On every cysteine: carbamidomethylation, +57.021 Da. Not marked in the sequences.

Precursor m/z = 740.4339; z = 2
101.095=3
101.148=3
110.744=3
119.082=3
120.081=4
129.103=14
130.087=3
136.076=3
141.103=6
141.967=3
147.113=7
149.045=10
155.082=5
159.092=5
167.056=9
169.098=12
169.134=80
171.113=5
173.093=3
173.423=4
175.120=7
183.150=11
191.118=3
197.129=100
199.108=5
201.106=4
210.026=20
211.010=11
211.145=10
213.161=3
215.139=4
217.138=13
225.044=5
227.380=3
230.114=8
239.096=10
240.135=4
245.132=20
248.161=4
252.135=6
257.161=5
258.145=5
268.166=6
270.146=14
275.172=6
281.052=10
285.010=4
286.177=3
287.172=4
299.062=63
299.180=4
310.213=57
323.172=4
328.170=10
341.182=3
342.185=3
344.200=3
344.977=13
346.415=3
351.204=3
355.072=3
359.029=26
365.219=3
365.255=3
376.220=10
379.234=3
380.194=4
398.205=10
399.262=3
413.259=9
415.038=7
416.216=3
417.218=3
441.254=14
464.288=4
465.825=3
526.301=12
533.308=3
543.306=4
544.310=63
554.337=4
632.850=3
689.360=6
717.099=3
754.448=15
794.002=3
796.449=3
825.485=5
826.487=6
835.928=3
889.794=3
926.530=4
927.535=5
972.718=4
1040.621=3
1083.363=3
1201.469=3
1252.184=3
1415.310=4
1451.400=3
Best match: PVIMLTAPIPATQK (99%)
Mods: none
Elemental formula: C68H118N16O18S
Mass error: +0.1 ppm
Protein match: Acetyl-CoA acetyltransferase (MAV_1276, A0A0H3A1M3)
Measured neutral mass: 1478.853 Da
Order not shown by the fragments: P1-V2, P8-I9, P10-A11
Annotated peaks: 197.129 = b2, 169.134 = a2, 544.310 = y5, 310.213 = b3, 245.132 = internal IM, 754.448 = y7, 441.254 = b4, 129.103 = y1-18, 270.146 = internal TAP, 217.138 = internal IM-28, 526.301 = y5-18, 169.098 = internal AP, 183.150 = internal PI-28, 376.220 = y3, 211.145 = internal PI, 398.205 = internal PATQ, 413.259 = a4, 230.114 = internal TQ, 147.113 = y1, 275.172 = y2, 268.166 = internal LTA-18, 141.103 = internal AP-28, 252.135 = internal TAP-18, 257.161 = y2-18, 258.145 = y2-17, 825.485 = y8, 155.082 = internal TA-18, 926.530 = y9, 215.139 = internal LT, 554.337 = b5, 417.218 = internal MLTA, 286.177 = internal LTA, 130.087 = y1-17, 173.093 = internal TA, 379.234 = internal APIP, 213.161 = internal VI, 344.200 = internal VIM

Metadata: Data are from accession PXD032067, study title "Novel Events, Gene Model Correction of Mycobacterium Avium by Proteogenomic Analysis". Sample from Mycobacterium avium 104. Deep proteomic and proteogenomic characterisation of Mycobacterium avium strain 104 grown to mid-log phase, to identify novel peptides, correct gene models and detect variant proteins. A pool of three biological replicate cultures was fractionated into 12 basic reversed-phase fractions and analysed by DDA in technical triplicate; unfractionated digests were analysed by DIA to validate a spectral library. Sample conditions: strain: 104 (cyan fluorescent protein plasmid); material: cells (cell pellet lysate); medium: 7H9 with albumin dextrose catalase, glycerol, Tween80, kanamycin; time: mid-log phase. Protease used: trypsin. The measurements were made on Orbitrap Fusion.